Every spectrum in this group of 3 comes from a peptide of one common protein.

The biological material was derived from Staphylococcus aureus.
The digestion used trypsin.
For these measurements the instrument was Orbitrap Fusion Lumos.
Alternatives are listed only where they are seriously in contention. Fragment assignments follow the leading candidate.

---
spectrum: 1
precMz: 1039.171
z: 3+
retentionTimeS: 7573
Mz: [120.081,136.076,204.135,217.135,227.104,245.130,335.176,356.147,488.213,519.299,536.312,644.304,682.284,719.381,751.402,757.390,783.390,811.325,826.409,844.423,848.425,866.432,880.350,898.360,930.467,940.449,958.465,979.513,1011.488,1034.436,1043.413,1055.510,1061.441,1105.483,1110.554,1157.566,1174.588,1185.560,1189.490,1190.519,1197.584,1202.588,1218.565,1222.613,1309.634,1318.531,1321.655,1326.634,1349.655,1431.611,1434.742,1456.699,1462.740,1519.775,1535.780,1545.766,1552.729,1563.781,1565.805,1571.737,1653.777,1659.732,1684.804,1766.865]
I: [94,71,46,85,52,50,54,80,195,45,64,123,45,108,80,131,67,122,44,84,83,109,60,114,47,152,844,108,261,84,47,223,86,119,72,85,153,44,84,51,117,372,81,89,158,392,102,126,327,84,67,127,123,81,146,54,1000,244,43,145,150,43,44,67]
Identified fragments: 204.135 (y2 +GK); 335.176 (y3 +M); 519.299 (y5 +AL); 719.381 (y7 +AE); 848.425 (y8 +E); 1011.488 (y9 +Y); 1110.554 (y10 +V); 1197.584 (y11 +S); 1326.634 (y12 +E); 1552.729 (y14 +PE); 1653.777 (y15 +T); 1766.865 (y16 +L); 488.213 (b4); 644.304 (b6 +GV); 757.390 (b7 +I); 844.423 (b8 +S); 958.465 (b9 +N); 1055.510 (b10 +P); 1202.588 (b11 +F); 1349.655 (b12 +F); 1462.740 (b13 +L); 1563.781 (b14 +T); 1456.699 (b26++); 826.409 (b8-H2O); 940.449 (b9-H2O); 1185.560 (b11-NH3); 1545.766 (b14-H2O); 930.467 (a9); 1174.588 (a11); 1321.655 (a12); 1434.742 (a13); 217.135 (internal PF-CO); 227.104 (internal PE); 245.130 (internal PF); 356.147 (internal PEE); 120.081 (F immonium); 136.076 (Y immonium)
Peptide matches:
* RSEN[Deamidated]GVISNPFFLTPEESVYEAEALMGK (high, 95%)

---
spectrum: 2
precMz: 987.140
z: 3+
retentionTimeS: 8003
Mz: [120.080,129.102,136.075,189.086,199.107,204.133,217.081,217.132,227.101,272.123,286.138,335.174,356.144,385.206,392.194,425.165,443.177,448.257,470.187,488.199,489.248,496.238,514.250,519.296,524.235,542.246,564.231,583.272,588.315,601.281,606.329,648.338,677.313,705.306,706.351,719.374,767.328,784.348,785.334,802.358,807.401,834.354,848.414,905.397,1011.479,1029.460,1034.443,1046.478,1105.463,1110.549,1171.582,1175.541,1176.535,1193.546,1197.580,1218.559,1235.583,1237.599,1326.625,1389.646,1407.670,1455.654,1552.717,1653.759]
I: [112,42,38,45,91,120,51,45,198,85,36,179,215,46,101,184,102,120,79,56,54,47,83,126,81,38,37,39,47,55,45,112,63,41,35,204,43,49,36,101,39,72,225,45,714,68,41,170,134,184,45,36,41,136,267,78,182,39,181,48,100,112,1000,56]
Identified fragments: 204.133 (y2 +GK); 335.174 (y3 +M); 448.257 (y4 +L); 519.296 (y5 +A); 648.338 (y6 +E); 719.374 (y7 +A); 848.414 (y8 +E); 1011.479 (y9 +Y); 1110.549 (y10 +V); 1197.580 (y11 +S); 1326.625 (y12 +E); 1455.654 (y13 +E); 1552.717 (y14 +P); 1653.759 (y15 +T); 217.081 (b2 +SE); 488.199 (b5 +N[Deamidated]GV); 601.281 (b6 +I); 802.358 (b8 +SN); 1046.478 (b10 +PF); 1193.546 (b11 +F); 1407.670 (b13 +LT); 129.102 (y1-H2O); 470.187 (b5-H2O); 583.272 (b6-H2O); 784.348 (b8-H2O); 785.334 (b8-NH3); 1175.541 (b11-H2O); 189.086 (a2); 199.107 (internal TP); 227.101 (internal PE); 272.123 (internal N[Deamidated]GV); 356.144 (internal PEE); 385.206 (internal N[Deamidated]GVI); 392.194 (internal PFF); 443.177 (internal PEES); 542.246 (internal PEESV); 606.329 (internal PFFLT); 705.306 (internal PEESVY); 120.080 (F immonium); 136.075 (Y immonium); 1176.535 (b11-H2O M+1)
Peptide matches:
* SEN[Deamidated]GVISNPFFLTPEESVYEAEALMGK (high, 95%)

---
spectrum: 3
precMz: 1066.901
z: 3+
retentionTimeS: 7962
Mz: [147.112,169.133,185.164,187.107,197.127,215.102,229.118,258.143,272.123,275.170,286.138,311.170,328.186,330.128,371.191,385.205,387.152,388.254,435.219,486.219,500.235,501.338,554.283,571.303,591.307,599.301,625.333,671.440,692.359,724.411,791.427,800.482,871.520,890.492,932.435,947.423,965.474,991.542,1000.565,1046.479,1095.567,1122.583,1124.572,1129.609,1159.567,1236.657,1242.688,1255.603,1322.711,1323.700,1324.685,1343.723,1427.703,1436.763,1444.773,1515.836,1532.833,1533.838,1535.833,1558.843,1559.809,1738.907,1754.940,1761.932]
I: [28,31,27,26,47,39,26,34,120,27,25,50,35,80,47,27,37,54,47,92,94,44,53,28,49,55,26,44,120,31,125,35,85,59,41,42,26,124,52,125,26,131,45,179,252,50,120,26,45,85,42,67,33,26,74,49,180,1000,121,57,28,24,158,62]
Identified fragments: 147.112 (y1 +K); 275.170 (y2 +Q); 388.254 (y3 +L); 501.338 (y4 +I); 671.440 (y5 +K[Acetyl]); 800.482 (y6 +E); 871.520 (y7 +A); 1000.565 (y8 +E); 1129.609 (y9 +E); 1242.688 (y10 +L); 1343.723 (y11 +T); 1444.773 (y12 +T); 1558.843 (y13 +N); 1754.940 (y15 +PV); 328.186 (b3 +IVD); 932.435 (b8); 1046.479 (b9 +N); 1159.567 (b10 +L); 258.143 (y2-NH3); 1095.567 (b10-CH4SO); 1255.603 (b11-NH3); 1427.703 (b13-NH3); 185.164 (a2); 311.170 (internal PVN); 330.128 (internal EEA); 371.191 (internal AEK[Acetyl]); 500.235 (internal EAEK[Acetyl])
Peptide matches:
* IVDVM[Oxidation]TQENLITAPVNTTLEEAEK[Acetyl]ILQK (high, 90%)

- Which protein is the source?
  Inosine-5'-monophosphate dehydrogenase (guaB, P65169).

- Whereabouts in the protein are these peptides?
  RSENGVISNPFFLTPEESVYEAEALMGK (90-117), SENGVISNPFFLTPEESVYEAEALMGK (91-117), IVDVMTQENLITAPVNTTLEEAEKILQK (153-180).

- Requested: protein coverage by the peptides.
  Residue count: 56 covered of 488 total (11%).